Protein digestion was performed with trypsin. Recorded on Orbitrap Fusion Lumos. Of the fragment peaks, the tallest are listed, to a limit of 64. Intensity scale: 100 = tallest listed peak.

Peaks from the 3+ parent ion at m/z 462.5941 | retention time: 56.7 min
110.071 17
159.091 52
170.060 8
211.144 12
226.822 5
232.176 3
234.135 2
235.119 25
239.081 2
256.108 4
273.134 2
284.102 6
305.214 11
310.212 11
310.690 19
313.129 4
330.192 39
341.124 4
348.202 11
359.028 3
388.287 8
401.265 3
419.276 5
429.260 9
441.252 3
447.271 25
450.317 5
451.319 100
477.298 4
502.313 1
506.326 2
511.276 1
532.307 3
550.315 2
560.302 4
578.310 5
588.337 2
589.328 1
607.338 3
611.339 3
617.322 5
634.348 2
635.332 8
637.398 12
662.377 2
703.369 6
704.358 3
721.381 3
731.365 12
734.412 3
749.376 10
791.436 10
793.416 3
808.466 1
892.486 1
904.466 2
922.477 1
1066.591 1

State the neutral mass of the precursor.
First m/z − 1.00728, then × 3: 1384.760 Da.

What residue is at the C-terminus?
K, lysine.

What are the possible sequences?
HPLVMGNWK(tmtpro) (0.99)

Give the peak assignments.
451.32 y1, 637.40 y2, 808.47 y4, 235.12 b2, 348.20 b3, 447.27 b4, 578.31 b5, 635.33 b6, 749.38 b7, 310.69 y2-NH3²⁺, 734.41 y3-NH3, 791.44 y4-NH3, 922.48 y5-NH3, 511.28 y6-NH3²⁺, 330.19 b3-H2O, 429.26 b4-H2O, 560.30 b5-H2O, 617.32 b6-H2O, 731.37 b7-H2O, 419.28 a4, 550.32 a5, 607.34 a6, 721.38 a7, 211.14 internal-PL, 310.21 internal-PLV, 441.25 internal-PLVM, 110.07 imm. H, 159.09 imm. W, 305.21 whole tag

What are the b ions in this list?
b2, b3, b4, b5, b6 and b7.

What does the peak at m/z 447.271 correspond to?
Peak at m/z 447.271, assigned b4: the first 4 residues (HPLV), charge 1+.